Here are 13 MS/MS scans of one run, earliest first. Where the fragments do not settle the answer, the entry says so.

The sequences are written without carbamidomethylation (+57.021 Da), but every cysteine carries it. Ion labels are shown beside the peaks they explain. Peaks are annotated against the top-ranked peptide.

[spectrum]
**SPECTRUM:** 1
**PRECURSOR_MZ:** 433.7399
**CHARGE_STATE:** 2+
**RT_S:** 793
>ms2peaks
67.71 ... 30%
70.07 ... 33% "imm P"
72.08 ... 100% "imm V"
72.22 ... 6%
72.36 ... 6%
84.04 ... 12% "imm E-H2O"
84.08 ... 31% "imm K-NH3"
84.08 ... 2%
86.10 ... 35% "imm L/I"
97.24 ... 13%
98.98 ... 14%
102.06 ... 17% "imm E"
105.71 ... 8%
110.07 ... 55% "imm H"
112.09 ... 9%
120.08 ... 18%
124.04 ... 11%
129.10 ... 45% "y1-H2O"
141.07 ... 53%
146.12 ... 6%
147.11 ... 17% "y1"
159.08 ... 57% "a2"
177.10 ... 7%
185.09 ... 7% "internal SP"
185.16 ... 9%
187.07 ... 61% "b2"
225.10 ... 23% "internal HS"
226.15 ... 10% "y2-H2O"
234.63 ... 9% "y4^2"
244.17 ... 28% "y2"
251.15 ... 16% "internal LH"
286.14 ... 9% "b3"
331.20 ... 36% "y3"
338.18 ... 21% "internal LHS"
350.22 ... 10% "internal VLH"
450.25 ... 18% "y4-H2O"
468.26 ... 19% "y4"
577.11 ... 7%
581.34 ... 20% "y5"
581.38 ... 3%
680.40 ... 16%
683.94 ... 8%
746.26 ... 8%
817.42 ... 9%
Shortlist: {"GEVLHSPK": "99%"}
Intensity explained: 74% | Observed mass: 865.465 Da | Termini: one end was not made by the enzyme

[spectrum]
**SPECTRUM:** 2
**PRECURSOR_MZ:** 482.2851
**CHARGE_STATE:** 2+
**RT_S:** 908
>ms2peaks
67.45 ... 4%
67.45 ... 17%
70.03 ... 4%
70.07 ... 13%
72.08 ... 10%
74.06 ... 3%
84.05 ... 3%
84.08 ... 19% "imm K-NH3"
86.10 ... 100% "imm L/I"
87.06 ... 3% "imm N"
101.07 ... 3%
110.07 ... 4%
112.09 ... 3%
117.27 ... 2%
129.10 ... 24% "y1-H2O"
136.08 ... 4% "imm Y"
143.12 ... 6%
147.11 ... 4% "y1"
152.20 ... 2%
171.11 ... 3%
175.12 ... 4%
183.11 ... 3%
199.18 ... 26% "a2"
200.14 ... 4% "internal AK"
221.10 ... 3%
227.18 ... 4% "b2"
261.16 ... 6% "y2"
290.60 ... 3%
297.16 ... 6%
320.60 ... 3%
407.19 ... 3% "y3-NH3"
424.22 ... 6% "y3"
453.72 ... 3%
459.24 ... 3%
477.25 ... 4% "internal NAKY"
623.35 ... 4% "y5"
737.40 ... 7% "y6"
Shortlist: {"LLNAKYNK": "75%", "none of these": "25%"}
Observed mass: 962.556 Da

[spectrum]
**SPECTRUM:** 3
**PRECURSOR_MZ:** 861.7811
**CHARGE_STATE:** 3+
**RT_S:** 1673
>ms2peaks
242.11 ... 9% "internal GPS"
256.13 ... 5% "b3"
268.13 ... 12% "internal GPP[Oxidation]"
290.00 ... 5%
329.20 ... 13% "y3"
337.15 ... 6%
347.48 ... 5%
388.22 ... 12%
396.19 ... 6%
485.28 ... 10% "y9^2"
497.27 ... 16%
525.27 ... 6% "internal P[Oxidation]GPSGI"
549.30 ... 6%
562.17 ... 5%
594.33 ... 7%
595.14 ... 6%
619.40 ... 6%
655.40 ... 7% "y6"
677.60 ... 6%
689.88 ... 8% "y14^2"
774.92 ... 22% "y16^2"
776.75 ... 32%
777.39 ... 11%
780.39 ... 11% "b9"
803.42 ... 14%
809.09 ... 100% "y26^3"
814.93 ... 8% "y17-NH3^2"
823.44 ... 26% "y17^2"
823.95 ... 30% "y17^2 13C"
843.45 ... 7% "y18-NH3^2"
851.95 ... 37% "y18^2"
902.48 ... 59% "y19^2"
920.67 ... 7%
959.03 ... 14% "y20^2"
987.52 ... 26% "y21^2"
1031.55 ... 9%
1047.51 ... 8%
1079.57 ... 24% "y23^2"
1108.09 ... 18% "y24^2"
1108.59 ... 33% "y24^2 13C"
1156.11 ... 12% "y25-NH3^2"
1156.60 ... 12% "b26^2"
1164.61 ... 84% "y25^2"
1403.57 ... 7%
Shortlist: {"TGPP[Oxidation]GPSGITGPP[Oxidation]GPP[Oxidation]GAAGKEGIRGPR": "70%", "none of these": "30%"}
Observed mass: 2582.321 Da

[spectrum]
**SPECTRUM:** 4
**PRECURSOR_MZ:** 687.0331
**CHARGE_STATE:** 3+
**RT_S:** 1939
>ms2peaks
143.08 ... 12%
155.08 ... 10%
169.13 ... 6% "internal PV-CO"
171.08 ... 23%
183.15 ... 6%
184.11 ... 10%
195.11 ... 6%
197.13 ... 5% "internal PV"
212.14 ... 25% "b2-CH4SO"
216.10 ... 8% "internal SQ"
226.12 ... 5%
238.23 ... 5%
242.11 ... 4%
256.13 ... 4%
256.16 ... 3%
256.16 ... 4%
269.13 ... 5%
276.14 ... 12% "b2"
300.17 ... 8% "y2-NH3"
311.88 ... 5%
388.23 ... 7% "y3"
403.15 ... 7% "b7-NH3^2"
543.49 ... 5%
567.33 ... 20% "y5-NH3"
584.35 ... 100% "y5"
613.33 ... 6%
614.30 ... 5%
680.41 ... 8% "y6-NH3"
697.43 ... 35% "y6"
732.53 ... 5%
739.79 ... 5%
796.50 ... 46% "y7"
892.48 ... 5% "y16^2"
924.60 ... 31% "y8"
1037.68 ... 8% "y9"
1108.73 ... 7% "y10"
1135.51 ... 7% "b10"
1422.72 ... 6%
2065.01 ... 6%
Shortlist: {"M[Oxidation]KSQESDEAIKVIPVAQR[Methyl]": "40%", "none of these": "60%"}
Observed mass: 2058.077 Da

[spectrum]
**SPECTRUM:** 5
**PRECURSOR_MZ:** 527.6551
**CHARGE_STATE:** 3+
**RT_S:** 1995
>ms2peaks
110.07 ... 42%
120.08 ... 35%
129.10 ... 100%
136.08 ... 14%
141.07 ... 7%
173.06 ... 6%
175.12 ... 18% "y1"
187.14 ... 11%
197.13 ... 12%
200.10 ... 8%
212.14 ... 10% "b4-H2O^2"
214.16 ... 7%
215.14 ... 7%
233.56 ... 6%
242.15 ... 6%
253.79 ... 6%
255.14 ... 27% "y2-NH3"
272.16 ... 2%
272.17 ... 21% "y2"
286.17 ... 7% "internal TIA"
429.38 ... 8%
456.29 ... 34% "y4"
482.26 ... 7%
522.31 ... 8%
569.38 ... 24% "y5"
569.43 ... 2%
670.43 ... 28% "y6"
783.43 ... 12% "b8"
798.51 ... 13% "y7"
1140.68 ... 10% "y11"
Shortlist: {"KAQLN[Deamidated]GAVKTIALPR": "85%", "none of these": "15%"}
Intensity explained: 41% | Observed mass: 1579.943 Da

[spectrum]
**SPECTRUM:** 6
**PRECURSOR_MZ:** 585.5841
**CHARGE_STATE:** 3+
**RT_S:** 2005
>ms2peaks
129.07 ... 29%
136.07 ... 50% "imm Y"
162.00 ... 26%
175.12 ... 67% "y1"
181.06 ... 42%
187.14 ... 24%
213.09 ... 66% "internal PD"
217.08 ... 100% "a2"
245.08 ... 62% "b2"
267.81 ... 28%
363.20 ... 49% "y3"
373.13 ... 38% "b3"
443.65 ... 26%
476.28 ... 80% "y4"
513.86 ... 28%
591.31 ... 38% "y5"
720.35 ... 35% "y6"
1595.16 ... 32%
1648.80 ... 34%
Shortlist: {"DEQYPDATDEDLTSR": "99%"}
Intensity explained: 68% | Observed mass: 1753.730 Da | Termini: one end was not made by the enzyme

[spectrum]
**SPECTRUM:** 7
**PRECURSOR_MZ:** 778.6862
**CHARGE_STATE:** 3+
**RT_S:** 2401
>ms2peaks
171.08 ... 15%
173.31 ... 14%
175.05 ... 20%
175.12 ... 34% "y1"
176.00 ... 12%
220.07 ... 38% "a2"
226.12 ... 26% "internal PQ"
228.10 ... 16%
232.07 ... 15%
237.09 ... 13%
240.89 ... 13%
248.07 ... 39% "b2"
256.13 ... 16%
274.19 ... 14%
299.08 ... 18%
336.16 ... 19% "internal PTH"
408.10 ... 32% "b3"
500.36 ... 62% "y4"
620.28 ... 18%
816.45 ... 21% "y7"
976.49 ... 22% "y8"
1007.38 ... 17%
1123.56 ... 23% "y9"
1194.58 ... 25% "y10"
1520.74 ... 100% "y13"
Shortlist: {"CSCAPTHPQTAFCNSDLVIR": "90%"}
Intensity explained: 69% | Observed mass: 2333.037 Da | Termini: one end was not made by the enzyme

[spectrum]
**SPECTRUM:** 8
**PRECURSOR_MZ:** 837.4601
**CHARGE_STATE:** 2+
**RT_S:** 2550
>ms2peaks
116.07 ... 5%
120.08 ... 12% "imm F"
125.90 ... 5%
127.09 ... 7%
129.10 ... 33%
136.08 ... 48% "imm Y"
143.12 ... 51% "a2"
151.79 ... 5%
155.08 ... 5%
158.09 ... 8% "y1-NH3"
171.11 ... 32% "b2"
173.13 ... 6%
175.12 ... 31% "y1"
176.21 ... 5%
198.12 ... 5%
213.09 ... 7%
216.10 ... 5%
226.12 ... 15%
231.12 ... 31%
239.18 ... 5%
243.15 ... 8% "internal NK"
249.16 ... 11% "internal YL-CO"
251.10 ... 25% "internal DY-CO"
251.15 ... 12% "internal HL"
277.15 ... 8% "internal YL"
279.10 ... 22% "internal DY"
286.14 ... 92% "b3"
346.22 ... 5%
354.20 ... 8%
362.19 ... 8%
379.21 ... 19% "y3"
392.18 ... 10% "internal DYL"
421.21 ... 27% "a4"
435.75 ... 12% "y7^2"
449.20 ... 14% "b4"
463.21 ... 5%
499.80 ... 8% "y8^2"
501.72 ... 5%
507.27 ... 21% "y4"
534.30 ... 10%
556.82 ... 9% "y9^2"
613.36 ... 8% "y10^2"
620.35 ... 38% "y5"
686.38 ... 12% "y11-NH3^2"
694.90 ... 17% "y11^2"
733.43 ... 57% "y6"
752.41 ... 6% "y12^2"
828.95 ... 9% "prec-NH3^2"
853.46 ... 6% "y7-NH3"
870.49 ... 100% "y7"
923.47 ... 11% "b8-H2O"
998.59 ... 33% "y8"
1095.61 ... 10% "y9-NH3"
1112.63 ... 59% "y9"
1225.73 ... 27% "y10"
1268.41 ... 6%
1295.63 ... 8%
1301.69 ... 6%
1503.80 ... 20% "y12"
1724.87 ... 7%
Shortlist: {"AVDYLNKHLLQGFR": "99%"}
Intensity explained: 81% | Observed mass: 1672.906 Da | Termini: one end was not made by the enzyme

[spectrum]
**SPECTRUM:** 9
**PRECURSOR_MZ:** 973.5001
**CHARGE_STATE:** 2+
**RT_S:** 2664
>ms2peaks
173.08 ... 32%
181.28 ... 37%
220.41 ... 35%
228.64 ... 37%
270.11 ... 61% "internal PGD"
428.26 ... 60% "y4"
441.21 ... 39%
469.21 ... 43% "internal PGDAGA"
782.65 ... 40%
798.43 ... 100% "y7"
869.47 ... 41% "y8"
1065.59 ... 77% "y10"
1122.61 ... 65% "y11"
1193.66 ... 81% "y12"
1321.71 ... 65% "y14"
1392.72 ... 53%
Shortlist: {"VGQPGDAGAAGPVAPLCPGRV": "90%"}
Intensity explained: 68% | Observed mass: 1944.986 Da | Termini: one end was not made by the enzyme

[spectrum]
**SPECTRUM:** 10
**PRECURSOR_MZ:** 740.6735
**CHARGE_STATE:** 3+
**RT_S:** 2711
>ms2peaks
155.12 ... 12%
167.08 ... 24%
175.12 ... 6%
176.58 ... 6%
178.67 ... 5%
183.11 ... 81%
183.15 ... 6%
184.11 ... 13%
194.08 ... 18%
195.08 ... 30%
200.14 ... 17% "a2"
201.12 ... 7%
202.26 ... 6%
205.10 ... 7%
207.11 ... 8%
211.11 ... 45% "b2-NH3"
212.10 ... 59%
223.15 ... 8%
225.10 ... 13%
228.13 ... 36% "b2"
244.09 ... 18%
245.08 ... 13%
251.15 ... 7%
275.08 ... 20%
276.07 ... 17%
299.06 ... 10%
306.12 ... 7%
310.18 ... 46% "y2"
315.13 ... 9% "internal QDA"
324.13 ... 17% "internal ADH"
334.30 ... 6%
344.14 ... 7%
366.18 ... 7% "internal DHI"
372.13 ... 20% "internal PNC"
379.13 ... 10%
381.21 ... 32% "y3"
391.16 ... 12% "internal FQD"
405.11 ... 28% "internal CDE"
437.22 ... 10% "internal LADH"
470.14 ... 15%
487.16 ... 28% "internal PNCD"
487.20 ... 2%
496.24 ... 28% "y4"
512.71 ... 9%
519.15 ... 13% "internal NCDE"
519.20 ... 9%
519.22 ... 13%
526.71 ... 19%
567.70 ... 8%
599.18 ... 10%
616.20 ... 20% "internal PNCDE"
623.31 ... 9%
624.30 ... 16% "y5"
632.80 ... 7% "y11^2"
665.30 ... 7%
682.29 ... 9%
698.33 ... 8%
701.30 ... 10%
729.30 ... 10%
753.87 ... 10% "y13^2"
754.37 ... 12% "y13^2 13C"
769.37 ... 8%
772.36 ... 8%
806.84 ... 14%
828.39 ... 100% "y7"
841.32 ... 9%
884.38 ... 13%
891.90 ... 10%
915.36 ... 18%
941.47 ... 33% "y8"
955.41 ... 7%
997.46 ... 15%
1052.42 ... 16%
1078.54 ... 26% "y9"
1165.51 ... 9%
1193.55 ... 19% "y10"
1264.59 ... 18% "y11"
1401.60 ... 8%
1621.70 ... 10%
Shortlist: {"LNPNCDELADHIGFQDAYK": "99%"}
Intensity explained: 46% | Observed mass: 2218.999 Da | Termini: one end was not made by the enzyme

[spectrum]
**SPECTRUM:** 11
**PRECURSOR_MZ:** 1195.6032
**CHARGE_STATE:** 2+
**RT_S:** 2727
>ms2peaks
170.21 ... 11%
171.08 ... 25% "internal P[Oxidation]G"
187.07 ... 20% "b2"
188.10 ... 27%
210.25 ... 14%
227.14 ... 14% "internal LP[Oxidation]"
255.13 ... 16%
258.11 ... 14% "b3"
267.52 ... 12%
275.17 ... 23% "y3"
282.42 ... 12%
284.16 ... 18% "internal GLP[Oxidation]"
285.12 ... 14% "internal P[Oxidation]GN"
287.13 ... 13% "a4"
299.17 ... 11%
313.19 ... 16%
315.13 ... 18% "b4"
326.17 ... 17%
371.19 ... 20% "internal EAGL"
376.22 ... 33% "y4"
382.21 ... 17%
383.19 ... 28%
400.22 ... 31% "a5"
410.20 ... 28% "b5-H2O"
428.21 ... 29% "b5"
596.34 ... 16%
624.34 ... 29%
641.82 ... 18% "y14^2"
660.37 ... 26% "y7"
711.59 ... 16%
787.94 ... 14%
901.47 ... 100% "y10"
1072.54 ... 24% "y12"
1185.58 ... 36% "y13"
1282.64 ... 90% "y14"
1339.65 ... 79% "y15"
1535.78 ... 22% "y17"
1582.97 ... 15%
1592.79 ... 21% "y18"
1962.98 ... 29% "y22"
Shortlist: {"GEAGLP[Oxidation]GLSGPVGPP[Oxidation]GNP[Oxidation]GANGLTGAK": "70%", "none of these": "30%"}
Observed mass: 2389.192 Da

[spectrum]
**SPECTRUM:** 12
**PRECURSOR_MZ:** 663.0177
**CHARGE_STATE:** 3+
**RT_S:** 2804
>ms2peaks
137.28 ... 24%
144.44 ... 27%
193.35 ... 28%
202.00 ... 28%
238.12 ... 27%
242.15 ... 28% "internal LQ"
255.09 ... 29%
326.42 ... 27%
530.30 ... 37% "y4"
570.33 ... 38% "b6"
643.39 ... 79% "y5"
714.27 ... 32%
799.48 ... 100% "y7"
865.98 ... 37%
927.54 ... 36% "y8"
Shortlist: {"VAKGDVNDNFQGVLQNVR[Methyl]": "35%", "none of these": "65%"}
Observed mass: 1986.031 Da

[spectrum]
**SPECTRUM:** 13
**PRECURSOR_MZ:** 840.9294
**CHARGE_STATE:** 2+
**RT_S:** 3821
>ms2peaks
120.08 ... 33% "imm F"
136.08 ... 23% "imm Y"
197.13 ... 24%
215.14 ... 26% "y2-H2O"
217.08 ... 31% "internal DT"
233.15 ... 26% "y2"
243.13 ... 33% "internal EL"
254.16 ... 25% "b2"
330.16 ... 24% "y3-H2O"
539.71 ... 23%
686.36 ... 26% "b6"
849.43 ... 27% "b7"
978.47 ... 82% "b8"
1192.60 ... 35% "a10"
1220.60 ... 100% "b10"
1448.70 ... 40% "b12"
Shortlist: {"RPFGEVYELEIDTL": "90%"}
Intensity explained: 92% | Observed mass: 1679.844 Da | Termini: one end was not made by the enzyme

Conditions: Sampled organism(s): Rattus rattus. Exploratory bottom-up proteomics of rat limb bones to see how post-mortem conditions affect bone protein decay over short forensic timescales. Whole carcasses and excised fleshed limbs were exposed on a plastic surface, and defleshed bones were buried in soil. Samples were retrieved at intervals over 28 weeks, with 0-week controls. Recorded for this sample: material: limb bone; extract: acid-insoluble guanidine hydrochloride extract. Digestion of the proteins employed trypsin. Measured on Q Exactive HF.